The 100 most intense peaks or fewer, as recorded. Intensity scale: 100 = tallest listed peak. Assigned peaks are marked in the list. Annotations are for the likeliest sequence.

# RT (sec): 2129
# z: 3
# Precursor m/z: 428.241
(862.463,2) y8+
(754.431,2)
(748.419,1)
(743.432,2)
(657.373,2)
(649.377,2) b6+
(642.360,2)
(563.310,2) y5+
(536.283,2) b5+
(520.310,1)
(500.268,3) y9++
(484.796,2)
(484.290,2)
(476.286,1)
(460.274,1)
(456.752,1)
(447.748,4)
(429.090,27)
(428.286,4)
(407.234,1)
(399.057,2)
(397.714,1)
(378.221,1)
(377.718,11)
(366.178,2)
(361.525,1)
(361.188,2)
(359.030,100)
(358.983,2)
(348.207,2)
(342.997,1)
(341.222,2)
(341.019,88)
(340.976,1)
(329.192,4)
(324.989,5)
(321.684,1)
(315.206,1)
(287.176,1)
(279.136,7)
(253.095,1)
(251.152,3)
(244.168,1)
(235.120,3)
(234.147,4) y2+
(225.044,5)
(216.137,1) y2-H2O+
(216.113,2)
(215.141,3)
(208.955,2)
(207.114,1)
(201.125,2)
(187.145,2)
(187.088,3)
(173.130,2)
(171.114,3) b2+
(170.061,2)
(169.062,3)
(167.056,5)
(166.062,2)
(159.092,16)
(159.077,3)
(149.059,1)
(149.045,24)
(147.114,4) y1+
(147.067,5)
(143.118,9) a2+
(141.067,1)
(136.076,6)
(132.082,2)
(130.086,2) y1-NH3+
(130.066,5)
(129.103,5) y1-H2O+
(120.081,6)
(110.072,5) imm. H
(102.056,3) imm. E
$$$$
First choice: AVIHDLASLESK [90%]
Mods: none | Elemental formula: C56H95N15O19 | Bonds covered: 8 of 11 | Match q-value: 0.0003 | Precursor neutral mass: 1281.701 Da | Residues the ladder does not order: A1-V2, S8-E10

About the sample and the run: Source species: Saccharomyces cerevisiae. The proteins were cleaved with trypsin. These are HCD spectra.